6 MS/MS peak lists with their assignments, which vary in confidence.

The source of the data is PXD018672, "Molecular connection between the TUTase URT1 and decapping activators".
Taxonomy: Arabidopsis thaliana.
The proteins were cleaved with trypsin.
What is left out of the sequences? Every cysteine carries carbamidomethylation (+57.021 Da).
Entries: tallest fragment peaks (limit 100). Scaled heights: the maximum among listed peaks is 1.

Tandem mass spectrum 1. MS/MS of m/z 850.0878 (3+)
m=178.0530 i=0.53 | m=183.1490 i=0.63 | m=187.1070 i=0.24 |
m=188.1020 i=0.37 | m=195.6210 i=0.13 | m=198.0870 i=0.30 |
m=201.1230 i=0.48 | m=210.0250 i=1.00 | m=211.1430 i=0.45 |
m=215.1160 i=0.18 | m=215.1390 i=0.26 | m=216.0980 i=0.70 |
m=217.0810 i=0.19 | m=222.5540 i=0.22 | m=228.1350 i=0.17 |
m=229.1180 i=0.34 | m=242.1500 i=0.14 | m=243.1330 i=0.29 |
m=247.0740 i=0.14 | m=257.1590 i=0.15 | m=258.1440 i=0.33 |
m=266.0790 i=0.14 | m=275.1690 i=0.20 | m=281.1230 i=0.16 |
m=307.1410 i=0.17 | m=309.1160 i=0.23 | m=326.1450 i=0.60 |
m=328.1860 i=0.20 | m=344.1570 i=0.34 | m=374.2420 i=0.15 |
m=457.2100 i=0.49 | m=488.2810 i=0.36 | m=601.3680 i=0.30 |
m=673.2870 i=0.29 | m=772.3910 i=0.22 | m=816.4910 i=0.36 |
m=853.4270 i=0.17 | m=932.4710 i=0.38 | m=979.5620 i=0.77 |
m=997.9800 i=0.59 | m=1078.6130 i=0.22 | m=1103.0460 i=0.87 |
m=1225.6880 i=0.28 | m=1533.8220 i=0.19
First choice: NTQPIMNTN(+0.98)GSYFVYSKLNVQK selected as M+1 [70%] or NTQPIMN(+0.98)TNGSYFVYSKLNVQK selected as M+1 [15%]
Assigned peaks for the first candidate: 188.1020 a2 | 198.0870 b2-H2O | 216.0980 b2 | 257.1590 y2-H2O | 258.1440 y2-NH3 | 275.1690 y2 | 326.1450 b3-H2O | 344.1570 b3 | 374.2420 y3 | 488.2810 y4 | 601.3680 y5 | 816.4910 y7 | 979.5620 y8 | 1078.6130 y9 | 1225.6880 y10

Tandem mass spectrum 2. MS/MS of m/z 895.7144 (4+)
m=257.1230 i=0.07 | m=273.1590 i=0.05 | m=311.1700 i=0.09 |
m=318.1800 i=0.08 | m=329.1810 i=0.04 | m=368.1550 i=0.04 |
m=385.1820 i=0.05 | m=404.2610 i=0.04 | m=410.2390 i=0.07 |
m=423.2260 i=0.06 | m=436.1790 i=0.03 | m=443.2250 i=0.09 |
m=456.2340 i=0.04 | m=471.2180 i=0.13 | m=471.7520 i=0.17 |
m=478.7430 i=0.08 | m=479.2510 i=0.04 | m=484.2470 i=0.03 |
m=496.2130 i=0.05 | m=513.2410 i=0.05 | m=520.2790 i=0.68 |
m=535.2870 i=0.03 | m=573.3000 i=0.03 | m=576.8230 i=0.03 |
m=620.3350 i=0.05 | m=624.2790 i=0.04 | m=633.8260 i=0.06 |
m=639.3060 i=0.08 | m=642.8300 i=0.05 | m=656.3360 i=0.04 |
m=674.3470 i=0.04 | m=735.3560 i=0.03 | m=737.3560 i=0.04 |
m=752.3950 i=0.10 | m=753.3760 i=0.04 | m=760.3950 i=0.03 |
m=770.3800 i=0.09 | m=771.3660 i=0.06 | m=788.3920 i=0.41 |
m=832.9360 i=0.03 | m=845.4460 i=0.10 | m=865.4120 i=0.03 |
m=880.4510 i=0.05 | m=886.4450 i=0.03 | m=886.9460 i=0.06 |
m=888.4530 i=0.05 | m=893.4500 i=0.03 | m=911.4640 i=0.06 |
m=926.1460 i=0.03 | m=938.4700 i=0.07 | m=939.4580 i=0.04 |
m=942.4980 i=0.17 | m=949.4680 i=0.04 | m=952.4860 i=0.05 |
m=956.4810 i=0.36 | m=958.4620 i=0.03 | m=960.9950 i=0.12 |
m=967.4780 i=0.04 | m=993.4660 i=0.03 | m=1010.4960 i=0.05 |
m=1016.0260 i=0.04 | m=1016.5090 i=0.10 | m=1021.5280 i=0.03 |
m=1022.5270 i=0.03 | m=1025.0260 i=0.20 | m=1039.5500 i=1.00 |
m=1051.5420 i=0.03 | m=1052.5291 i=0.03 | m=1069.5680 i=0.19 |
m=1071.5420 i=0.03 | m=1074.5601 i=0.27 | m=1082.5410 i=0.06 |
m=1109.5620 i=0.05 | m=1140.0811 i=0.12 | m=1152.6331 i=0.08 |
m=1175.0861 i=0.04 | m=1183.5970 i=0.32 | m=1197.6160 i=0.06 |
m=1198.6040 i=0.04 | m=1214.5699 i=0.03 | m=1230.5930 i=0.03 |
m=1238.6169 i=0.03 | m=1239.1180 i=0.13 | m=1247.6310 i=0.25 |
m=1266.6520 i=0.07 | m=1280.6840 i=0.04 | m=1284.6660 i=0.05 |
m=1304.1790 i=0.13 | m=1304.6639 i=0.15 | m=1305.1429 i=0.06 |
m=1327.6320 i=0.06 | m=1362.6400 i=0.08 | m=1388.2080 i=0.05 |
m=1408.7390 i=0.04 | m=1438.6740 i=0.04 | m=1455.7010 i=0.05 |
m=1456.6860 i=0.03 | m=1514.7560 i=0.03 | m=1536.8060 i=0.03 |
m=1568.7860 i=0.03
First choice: LGFPGTTNPAIQSM(+15.99)VQQQQQQQLPPPQSETRK selected as M+1 [90%]
Elemental formula: C153H248N46O51S
Matched intensity: 63%
Assigned peaks: 257.1230 internal-QQ | 311.1700 internal-IQS-H2O | 318.1800 b3 | 329.1810 internal-IQS | 385.1820 internal-QQQ | 404.2610 y3 | 410.2390 internal-PAIQ | 423.2260 y7 2+ | 471.2180 internal-PGTTN | 471.7520 y8 2+ | 484.2470 internal-VQQQ | 513.2410 internal-QQQQ | 520.2790 y9 2+ | 573.3000 b6 | 576.8230 y10 2+ | 620.3350 y5 | 656.3360 b7-H2O | 674.3470 b7 | 760.3950 y13-NH3 2+ | 770.3800 b8-H2O | 771.3660 b8-NH3 | 788.3920 b8 | 832.9360 y14 2+ | 845.4460 y7 | 888.4530 y15-NH3 2+ | 938.4700 b10-H2O | 939.4580 b10-NH3 | 942.4980 y8 | 952.4860 y16-NH3 2+ | 956.4810 b10 | 960.9950 y16 2+ | 1016.0260 y17-H2O 2+ | 1016.5090 y17-NH3 2+ | 1022.5270 y9-NH3 | 1025.0260 y17 2+ | 1039.5500 y9 | 1052.5291 b11-NH3 | 1069.5680 b11 | 1074.5601 y18 2+ | 1152.6331 y10 | 1197.6160 b12 | 1266.6520 b13-H2O | 1280.6840 y11 | 1284.6660 b13 | 1408.7390 y12 | 1536.8060 y13

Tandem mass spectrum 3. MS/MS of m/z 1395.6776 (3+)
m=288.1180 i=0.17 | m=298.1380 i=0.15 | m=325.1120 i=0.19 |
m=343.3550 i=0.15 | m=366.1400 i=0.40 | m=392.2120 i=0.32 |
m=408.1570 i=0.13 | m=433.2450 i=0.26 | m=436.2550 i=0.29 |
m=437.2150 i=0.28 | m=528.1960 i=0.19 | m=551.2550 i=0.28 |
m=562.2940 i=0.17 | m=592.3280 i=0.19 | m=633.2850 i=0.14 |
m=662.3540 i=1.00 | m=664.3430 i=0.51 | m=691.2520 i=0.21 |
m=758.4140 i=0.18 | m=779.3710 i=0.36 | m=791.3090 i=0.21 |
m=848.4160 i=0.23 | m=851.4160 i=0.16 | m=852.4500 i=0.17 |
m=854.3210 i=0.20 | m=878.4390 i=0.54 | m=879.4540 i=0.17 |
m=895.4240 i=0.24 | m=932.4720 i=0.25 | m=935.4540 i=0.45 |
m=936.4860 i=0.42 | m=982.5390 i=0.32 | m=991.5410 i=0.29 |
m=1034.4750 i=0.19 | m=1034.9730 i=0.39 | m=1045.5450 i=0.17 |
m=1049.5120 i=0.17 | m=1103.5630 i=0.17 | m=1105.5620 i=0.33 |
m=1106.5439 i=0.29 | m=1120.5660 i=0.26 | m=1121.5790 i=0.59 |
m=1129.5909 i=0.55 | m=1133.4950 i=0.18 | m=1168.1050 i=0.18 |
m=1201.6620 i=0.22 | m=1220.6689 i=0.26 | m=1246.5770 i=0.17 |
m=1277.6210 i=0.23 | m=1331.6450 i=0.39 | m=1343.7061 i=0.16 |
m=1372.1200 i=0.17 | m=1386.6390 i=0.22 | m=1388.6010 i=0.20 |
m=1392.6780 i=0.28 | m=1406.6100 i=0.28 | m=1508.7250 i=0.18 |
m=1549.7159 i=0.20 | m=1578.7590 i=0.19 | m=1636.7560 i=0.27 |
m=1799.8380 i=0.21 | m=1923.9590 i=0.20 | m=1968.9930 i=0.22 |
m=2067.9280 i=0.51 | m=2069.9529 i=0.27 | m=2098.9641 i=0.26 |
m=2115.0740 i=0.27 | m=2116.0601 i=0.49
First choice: VKYLGPFSVQTPSYLTGEFPGDYGWDTAGLSADPEAFAK selected as M+3 [90%]
Elemental formula: C195H277N43O60
Matched intensity: 32%
Assigned peaks: 288.1180 internal-TGE | 298.1380 internal-PEA | 436.2550 y4 | 662.3540 y6 | 848.4160 y8 | 935.4540 y9 | 1034.4750 y20 2+ | 1034.9730 y20 2+ 13C | 1049.5120 b19-NH3 2+ | 1105.5620 y11 | 1220.6689 b11 | 1277.6210 y13 | 1392.6780 y14 | 1578.7590 y15 | 1636.7560 y31-H2O 2+ | 2067.9280 y20 | 2115.0740 b19 | 2116.0601 b19 13C

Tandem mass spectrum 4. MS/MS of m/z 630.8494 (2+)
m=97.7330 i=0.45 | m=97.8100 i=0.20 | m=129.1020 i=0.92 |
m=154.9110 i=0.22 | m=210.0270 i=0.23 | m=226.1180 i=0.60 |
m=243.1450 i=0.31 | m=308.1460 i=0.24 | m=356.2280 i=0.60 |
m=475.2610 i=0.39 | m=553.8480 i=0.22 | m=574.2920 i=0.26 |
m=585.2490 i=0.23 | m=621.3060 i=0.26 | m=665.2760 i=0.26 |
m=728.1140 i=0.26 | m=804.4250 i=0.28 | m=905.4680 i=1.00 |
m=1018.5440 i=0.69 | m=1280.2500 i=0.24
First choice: NKITITN(+0.98)DKGR [90%]
Elemental formula: C52H93N17O19
Matched intensity: 49%
Assigned peaks: 226.1180 b2-NH3 | 243.1450 b2 | 356.2280 b3 | 475.2610 y4 | 804.4250 y7 | 905.4680 y8 | 1018.5440 y9

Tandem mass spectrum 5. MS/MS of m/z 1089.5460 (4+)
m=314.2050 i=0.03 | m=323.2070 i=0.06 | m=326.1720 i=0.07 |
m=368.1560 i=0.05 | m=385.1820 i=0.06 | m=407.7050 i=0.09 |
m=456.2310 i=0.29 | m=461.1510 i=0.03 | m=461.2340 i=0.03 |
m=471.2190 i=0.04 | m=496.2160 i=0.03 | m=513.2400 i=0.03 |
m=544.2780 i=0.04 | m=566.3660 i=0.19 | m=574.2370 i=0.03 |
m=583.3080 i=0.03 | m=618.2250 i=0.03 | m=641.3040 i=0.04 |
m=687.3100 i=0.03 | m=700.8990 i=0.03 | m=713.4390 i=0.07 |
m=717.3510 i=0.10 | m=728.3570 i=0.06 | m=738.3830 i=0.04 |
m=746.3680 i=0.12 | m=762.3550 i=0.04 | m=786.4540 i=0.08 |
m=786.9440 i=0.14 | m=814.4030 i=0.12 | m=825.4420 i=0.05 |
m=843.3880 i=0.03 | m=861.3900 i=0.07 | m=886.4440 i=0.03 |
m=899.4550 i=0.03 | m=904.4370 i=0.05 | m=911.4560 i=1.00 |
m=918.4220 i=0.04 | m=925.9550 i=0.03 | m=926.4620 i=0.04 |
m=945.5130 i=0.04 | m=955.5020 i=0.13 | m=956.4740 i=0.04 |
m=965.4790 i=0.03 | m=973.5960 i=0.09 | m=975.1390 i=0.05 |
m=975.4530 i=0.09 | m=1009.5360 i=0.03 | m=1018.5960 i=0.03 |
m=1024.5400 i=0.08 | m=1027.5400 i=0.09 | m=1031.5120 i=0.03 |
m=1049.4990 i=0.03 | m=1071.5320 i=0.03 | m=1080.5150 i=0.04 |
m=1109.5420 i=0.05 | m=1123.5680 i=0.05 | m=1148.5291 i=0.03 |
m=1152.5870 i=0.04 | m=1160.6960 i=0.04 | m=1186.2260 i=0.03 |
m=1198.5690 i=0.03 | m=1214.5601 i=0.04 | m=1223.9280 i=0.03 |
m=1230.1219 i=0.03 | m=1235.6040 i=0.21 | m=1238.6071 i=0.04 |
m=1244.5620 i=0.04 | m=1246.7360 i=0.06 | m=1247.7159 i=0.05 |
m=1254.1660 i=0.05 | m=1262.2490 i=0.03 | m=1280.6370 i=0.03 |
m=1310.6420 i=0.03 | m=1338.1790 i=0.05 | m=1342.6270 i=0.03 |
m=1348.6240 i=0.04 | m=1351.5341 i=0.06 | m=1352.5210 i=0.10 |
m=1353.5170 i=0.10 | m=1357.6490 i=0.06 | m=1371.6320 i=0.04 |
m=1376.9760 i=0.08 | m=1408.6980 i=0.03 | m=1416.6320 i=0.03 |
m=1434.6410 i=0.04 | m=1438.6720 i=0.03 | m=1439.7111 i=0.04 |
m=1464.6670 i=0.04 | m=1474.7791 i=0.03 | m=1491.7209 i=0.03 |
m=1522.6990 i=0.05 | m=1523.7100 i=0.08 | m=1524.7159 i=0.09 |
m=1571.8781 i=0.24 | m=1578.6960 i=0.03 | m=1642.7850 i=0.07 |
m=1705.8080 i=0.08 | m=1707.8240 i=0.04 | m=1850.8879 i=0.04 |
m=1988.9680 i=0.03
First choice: VSPEDAYRLGFPGTTNPAIQSMVQQQQQQQLPPPQSETR selected as M+3 [80%]
Assigned peaks: 385.1820 internal-QQQ | 407.7050 y7 2+ | 456.2310 y8 2+ | 471.2190 internal-PGTTN | 513.2400 internal-QQQQ | 717.3510 y6 | 814.4030 y7 | 911.4560 y8 | 918.4220 b8 | 1024.5400 y9 | 1031.5120 b9 | 1152.5870 y10 | 1235.6040 b11 | 1705.8080 b16

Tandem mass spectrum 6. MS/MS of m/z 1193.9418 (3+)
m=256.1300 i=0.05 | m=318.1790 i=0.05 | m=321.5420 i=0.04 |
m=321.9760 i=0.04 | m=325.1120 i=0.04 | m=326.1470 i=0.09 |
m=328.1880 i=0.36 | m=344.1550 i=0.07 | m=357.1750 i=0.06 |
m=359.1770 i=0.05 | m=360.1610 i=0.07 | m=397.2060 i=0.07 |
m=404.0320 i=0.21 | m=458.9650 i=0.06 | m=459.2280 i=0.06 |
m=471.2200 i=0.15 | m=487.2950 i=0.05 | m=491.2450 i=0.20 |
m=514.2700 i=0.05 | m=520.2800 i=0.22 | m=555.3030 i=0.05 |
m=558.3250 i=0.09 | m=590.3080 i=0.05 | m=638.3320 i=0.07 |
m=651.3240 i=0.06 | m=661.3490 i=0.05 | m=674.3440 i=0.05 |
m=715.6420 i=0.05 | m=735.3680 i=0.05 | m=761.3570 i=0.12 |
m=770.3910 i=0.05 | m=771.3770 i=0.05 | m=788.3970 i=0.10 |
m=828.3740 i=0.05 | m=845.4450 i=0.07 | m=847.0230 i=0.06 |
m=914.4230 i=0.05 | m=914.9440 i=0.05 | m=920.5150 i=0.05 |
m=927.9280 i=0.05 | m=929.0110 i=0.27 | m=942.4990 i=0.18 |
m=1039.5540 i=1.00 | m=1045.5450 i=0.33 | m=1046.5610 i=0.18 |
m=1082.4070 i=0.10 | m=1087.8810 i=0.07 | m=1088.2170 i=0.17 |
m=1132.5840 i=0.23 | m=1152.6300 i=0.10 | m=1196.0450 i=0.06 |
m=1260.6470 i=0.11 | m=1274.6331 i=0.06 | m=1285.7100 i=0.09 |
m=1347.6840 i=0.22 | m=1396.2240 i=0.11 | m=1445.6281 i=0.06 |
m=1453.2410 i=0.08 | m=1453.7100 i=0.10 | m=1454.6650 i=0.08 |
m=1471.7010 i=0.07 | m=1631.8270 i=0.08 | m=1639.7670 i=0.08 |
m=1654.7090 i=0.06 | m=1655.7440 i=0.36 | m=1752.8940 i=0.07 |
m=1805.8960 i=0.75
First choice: LGFPGTTNPAIQSM(+15.99)VQQQQQQQLPPPQSETRK selected as M+1 [90%]
Elemental formula: C153H248N46O51S
Matched intensity: 34%
Assigned peaks: 256.1300 internal-PGT | 318.1790 b3 | 357.1750 internal-PGTT | 471.2200 internal-PGTTN | 520.2800 y9 2+ | 555.3030 b6-H2O | 674.3440 b7 | 770.3910 b8-H2O | 771.3770 b8-NH3 | 788.3970 b8 | 845.4450 y7 | 942.4990 y8 | 1039.5540 y9 | 1087.8810 y29 3+ | 1088.2170 y29 3+ 13C | 1152.6300 y10 | 1347.6840 y23 2+ | 1396.2240 y24 2+ | 1453.2410 y25 2+